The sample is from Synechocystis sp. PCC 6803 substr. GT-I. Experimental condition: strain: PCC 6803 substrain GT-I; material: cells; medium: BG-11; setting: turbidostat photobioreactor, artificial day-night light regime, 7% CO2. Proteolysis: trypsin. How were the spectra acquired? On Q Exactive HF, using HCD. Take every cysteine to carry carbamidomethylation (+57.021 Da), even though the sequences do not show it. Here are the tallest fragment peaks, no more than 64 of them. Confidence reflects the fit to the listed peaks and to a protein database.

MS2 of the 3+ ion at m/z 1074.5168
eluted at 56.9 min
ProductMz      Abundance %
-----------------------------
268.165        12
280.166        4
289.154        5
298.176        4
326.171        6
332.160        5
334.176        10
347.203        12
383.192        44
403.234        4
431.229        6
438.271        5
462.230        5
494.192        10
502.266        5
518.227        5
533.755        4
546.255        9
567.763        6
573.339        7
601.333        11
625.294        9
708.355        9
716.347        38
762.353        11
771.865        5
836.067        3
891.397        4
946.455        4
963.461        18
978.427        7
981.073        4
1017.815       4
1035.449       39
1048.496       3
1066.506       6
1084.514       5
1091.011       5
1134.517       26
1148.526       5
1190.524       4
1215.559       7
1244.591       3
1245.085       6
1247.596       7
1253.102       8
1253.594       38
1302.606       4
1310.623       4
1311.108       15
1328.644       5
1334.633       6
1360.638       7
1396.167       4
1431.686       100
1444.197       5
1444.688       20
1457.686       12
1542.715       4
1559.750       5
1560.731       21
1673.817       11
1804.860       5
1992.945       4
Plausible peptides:
  GIYPAVDPLDSTSTMLQ[Deamidated]PSIVGSEHYDTAR - 98%
Molecular formula: C140H217N35O50S | Calculated mass: 3220.5234 Da | Intensity explained: 77% | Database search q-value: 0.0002 | From protein: ATP synthase subunit beta (atpD, P26527) | Protein positions: 350-379 | Taxon: Synechocystis sp. | Measured neutral mass: 3220.529 Da
Explained peaks:
m/z 268.165: PAV internal
m/z 280.166: PSI-H2O internal
m/z 298.176: PSI internal
m/z 326.171: DPL internal
m/z 332.160: YPA internal
m/z 334.176: b(3)+
m/z 347.203: y(3)+
m/z 383.192: PAVD internal
m/z 403.234: a(4)+
m/z 431.229: b(4)+
m/z 462.230: y(4)+
m/z 502.266: b(5)+
m/z 518.227: y(9)++
m/z 567.763: y(10)++
m/z 573.339: a(6)+
m/z 601.333: b(6)+
m/z 625.294: y(5)+
m/z 762.353: y(6)+
m/z 771.865: y(14)-H2O++
m/z 891.397: y(7)+
m/z 963.461: y(27)+++
m/z 978.427: y(8)+
m/z 1017.815: y(28)+++
m/z 1035.449: y(9)+
m/z 1091.011: y(20)++
m/z 1134.517: y(10)+
m/z 1148.526: y(21)++
m/z 1244.591: y(23)-H2O++
m/z 1245.085: y(23)-NH3++
m/z 1247.596: y(11)+
m/z 1253.594: y(23)++
m/z 1311.108: y(24)++
m/z 1334.633: y(12)+
m/z 1360.638: y(25)++
m/z 1396.167: y(26)++
m/z 1431.686: y(13)+
m/z 1444.688: y(27)++
m/z 1542.715: y(14)-H2O+
m/z 1560.731: y(14)+
m/z 1673.817: y(15)+
m/z 1804.860: y(16)+
m/z 1992.945: y(18)+